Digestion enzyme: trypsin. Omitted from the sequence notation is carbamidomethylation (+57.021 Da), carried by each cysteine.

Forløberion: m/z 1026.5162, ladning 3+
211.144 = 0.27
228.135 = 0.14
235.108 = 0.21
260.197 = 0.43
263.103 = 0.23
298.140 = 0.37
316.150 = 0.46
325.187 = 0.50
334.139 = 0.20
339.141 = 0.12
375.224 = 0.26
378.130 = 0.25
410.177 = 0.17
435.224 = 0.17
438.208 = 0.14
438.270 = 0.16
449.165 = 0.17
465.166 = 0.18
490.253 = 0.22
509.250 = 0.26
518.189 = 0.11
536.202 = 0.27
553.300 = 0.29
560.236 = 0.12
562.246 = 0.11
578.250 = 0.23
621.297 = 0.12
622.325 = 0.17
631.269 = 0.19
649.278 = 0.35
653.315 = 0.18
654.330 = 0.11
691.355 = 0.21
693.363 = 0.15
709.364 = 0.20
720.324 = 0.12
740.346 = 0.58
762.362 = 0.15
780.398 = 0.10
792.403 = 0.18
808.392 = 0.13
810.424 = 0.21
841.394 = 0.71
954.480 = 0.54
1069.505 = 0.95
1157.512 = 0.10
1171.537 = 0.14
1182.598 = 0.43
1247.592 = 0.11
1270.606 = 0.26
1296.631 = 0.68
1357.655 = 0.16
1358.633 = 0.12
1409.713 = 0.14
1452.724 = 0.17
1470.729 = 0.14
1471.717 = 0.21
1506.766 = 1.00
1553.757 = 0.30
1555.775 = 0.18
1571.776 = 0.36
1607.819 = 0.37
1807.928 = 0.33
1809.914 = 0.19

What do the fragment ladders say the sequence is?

The precursor is at m/z 1026.5162, its charge is 3+, and its neutral mass is 3076.527 Da.

y fragments, read from the C-terminus, starting with one water and one proton (19.018):
y2 260.197: +241.179 = a gap, perhaps K + L/I
y3 375.224: +115.027 = D
y4 490.253: +115.029 = D
y5 653.315: +163.062 = Y
y6 740.346: +87.031 = S
y7 841.394: +101.048 = T
y8 954.480: +113.086 = L/I
y9 1069.505: +115.025 = D
y10 1182.598: +113.093 = L/I
y11 1296.631: +114.033 = N
y12 1409.713: +113.082 = L/I
y13 1506.766: +97.053 = P
y14 1607.819: +101.053 = T
y16 1807.928: +200.109 = a gap, perhaps L/I + S, or T + V
Whole peptide (MH+) minus the last y ion: 1269.61 = a gap (residues unknown)

Beginning at a proton (1.007), read the b ions from the N-terminus:
b ion 316.150: +315.143 = a gap (residues unknown)
b ion 578.250: +262.100 = a gap, perhaps D + F, or M + M
b ion 649.278: +71.028 = A
b ion 762.362: +113.084 = L/I
b ion 1171.537: +409.175 = a gap (residues unknown)
b ion 1270.606: +99.069 = V
b ion 1357.655: +87.049 = S
b ion 1470.729: +113.074 = L/I
b ion 1571.776: +101.047 = T

Partial sequence: <gap 315.143><gap 262.100>AL<gap 409.175>VSLTPLNLDLTSYDD<gap 241.179>. L stands for leucine or isoleucine, which have the same mass.

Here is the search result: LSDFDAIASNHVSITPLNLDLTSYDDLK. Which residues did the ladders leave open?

- LSD: calculated 315.143, observed 315.143
- FD: calculated 262.095, observed 262.100
- ASNH: calculated 409.171, observed 409.175
- LK: calculated 241.179, observed 241.179
The whole peptide comes to 3076.524 Da, against 3076.527 measured.

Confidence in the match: 0.99
Peak identities:
y13+: 1506.766
y9+: 1069.505
y7+: 841.394
y11+: 1296.631
y6+: 740.346
y8+: 954.480
internal-PLN: 325.187
b3+: 316.150
y2+: 260.197
y10+: 1182.598
b3-H2O+: 298.140
y14+: 1607.819
b15+: 1571.776
b6+: 649.278
y16+: 1807.928
b15-H2O+: 1553.757
internal-PLNLD: 553.300
internal-PL: 211.144
y3+: 375.224
b12+: 1270.606
internal-DFD: 378.130
internal-DF: 263.103
b5+: 578.250
y4+: 490.253
internal-DF-CO: 235.108
internal-FDA: 334.139
b6-H2O+: 631.269
y5+: 653.315
internal-ASNH: 410.177
internal-DFDA: 449.165
b14-H2O+: 1452.724
b13+: 1357.655
internal-PLNL: 438.270
b7+: 762.362
b14+: 1470.729
internal-LN: 228.135
internal-SNHV: 438.208
b11+: 1171.537
y12+: 1409.713
internal-SNH: 339.141
b5-H2O+: 560.236